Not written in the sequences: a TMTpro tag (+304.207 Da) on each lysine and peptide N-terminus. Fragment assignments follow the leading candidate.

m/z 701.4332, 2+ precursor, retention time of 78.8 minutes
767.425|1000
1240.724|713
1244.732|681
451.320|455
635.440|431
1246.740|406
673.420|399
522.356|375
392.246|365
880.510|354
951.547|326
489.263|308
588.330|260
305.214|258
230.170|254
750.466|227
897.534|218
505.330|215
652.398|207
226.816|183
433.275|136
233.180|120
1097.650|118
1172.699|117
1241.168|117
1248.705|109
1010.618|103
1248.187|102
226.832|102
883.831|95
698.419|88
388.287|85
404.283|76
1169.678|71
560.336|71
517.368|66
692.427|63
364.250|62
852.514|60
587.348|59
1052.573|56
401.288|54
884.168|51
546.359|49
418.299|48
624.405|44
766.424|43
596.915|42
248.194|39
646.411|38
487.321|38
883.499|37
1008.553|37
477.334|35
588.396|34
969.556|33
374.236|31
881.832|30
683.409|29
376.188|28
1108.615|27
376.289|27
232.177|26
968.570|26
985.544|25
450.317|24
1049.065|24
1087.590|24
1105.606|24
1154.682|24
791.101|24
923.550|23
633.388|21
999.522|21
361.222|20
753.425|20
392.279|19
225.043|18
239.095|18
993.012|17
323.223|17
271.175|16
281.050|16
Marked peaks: 451.320 is y1, 522.356 is y2, 635.440 is y3, 750.466 is y4, 897.534 is y5, 1010.618 is y6, 392.246 is b1, 505.330 is b2, 652.398 is b3, 767.425 is b4, 880.510 is b5, 951.547 is b6, 487.321 is b2-H2O, 364.250 is a1, 477.334 is a2, 624.405 is a3, 852.514 is a5, 923.550 is a6, 692.427 is prec-H2O^2, 376.188 is LFD internal, 305.214 is whole tag
Possible sequences:
  SLFDIAK (confidence 0.50)
  SIFDLAK (confidence 0.50)
These differ only by I and L, which have the same mass.
Precursor neutral mass: 1400.852 Da

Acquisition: The sample derives from Bdellovibrio bacteriovorus HD100. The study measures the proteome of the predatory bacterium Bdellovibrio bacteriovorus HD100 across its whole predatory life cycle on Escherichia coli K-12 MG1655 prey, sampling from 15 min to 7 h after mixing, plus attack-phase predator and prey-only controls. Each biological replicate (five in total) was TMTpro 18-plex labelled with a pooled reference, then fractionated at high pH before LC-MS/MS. Conditions of this sample: strain: HD100 and K-12 MG1655; material: cell pellet; genotype: wild type; medium: Ca/HEPES buffer. The sample was digested using trypsin. The instrument was Orbitrap Fusion Lumos.